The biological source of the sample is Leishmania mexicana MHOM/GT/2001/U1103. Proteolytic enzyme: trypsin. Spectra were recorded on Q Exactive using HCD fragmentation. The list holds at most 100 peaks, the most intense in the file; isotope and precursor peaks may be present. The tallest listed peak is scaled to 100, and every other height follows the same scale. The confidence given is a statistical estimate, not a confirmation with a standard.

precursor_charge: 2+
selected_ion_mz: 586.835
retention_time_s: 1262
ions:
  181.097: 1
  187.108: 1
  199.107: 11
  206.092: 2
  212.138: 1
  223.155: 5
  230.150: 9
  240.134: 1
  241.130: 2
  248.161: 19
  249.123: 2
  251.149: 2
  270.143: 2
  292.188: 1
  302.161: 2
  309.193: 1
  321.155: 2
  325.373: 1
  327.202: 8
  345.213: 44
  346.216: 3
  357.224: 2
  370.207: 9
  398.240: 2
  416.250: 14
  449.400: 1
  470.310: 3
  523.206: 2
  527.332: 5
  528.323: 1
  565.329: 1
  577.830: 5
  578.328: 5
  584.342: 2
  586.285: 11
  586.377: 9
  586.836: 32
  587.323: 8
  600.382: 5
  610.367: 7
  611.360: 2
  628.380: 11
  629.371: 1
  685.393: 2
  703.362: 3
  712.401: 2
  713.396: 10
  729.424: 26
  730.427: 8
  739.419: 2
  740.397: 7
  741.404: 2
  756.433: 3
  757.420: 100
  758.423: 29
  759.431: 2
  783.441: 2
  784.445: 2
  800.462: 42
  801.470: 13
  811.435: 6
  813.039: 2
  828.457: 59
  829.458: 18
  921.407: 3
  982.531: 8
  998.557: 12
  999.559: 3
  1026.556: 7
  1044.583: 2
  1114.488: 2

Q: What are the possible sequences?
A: {"RTVLGTEAPTK": 0.99}

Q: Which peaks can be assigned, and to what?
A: 181.097 int(PT-18); 199.107 int(PT); 230.150 y2-18; 241.130 b2-17; 248.161 y2; 270.143 int(APT); 327.202 y3-18; 345.213 y3; 346.216 y3 iso1; 357.224 b3; 370.207 b7-18^2; 398.240 y4-18; 416.250 y4; 470.310 b4; 527.332 b5; 577.830 prec-18^2; 578.328 prec-18^2 iso1; 586.836 prec^2; 600.382 a6; 610.367 b6-18; 628.380 b6; 703.362 y7; 729.424 a7; 730.427 a7 iso1; 740.397 b7-17; 741.404 b7-17 iso1; 757.420 b7; 758.423 b7 iso1; 759.431 b7 iso2; 800.462 a8; 801.470 a8 iso1; 811.435 b8-17; 828.457 b8; 829.458 b8 iso1; 998.557 y10-18; 999.559 y10-18 iso1; 1026.556 b10

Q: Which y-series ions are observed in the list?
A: y2, y3, y4 and y7.

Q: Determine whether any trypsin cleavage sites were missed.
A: Yes: after R1 (1 in all).

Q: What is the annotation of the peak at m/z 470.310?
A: You are looking at b4 at m/z 470.310, which corresponds to the first 4 residues (RTVL), charge 1+.